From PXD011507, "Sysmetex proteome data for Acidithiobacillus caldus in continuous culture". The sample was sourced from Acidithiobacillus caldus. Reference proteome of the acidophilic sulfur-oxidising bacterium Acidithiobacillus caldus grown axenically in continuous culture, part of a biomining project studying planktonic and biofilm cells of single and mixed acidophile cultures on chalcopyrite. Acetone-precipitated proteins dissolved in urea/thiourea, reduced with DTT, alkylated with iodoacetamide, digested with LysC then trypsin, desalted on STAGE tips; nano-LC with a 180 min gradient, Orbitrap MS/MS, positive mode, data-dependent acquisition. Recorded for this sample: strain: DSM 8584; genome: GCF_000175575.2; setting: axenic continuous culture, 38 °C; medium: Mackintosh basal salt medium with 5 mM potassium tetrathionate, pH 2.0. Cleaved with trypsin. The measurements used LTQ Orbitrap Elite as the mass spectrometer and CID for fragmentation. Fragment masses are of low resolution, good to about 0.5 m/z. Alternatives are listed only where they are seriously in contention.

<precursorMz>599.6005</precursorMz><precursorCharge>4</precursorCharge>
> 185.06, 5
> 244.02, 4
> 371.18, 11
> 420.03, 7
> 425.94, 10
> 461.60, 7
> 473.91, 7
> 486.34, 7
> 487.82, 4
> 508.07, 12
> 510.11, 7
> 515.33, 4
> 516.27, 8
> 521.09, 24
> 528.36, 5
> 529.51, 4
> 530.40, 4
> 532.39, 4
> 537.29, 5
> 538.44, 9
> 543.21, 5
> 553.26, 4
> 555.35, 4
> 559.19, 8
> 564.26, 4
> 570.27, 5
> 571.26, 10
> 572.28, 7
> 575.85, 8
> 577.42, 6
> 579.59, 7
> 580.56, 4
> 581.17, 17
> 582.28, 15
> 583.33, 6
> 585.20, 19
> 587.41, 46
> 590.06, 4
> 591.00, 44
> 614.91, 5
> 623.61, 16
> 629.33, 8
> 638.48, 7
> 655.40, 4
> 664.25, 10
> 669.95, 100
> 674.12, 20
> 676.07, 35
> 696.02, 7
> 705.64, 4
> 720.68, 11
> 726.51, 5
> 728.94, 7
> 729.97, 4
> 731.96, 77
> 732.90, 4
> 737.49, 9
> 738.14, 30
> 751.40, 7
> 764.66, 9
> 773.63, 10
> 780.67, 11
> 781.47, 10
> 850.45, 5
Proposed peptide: ALGEPGILVAQTESPLLHAPLIR (90%)
Modified residues: none; Intensity explained: 44%; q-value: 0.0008; Protein match: Polyamine aminopropyltransferase (speE, A0A1E7YTI1); Residues: 182-204; Species: Acidithiobacillus caldus; Observed mass: 2394.373 Da; Order taken from the database: A1-L2, G3-E4, P5-I7, A10-Q11, E13-R23
Identified fragments: y11^2 at 623.61; y12^2 at 674.12; y14^2 at 773.63; y19^3 at 676.07; b2 at 185.06; b4 at 371.18; b7 at 638.48; b8 at 751.40; b9 at 850.45; b9^2 at 425.94; b12^2 at 575.85; y14-18^2 at 764.66; y19-18^3 at 669.95; y21-18^3 or b15^2 at 731.96; y13^2 or y21^3 at 738.14